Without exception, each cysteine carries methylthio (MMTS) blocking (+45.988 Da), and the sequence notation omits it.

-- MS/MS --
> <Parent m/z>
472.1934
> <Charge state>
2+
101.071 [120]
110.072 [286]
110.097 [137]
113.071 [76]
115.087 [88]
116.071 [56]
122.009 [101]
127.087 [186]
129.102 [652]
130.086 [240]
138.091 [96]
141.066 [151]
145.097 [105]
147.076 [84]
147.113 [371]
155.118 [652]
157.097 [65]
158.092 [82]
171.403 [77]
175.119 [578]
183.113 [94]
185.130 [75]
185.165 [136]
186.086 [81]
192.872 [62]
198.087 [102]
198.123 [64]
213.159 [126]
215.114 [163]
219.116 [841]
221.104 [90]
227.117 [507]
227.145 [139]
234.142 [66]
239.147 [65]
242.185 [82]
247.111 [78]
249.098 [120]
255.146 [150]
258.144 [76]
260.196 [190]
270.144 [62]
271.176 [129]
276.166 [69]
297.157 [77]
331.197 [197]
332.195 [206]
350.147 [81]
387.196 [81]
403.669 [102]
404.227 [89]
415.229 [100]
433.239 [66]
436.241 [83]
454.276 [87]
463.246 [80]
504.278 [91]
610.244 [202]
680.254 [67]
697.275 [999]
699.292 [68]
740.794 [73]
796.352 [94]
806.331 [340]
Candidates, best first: {"M[+15.9949]VSGCQTR": 0.99}
Monoisotopic mass: 942.3721 Da
From protein: Leucine-rich repeat-containing protein 47 (LRRC47, Q8N1G4)
Organism: Homo sapiens
Fragment assignments:
175.12	y(1) +R
276.17	y(2) +T
404.23	y(3) +Q
610.24	y(5) +GC
697.28	y(6) +S
796.35	y(7) +V
247.11	b(2) +M[+15.9949]V
158.09	y(1)-17
387.20	y(3)-17
680.25	y(6)-17
183.11	b(2)-64
270.14	b(3)-64
219.12	a(2)
101.07	imm(Q)

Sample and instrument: The sample derives from Homo sapiens. Experimental condition: strain: HEK293T; material: whole-cell lysate; extract: none (whole-cell digest); pool: Control-PEROXO and HA-PEROXO cells combined, high pH fractionated. Digested with trypsin. Source instrument: Q Exactive HF-X.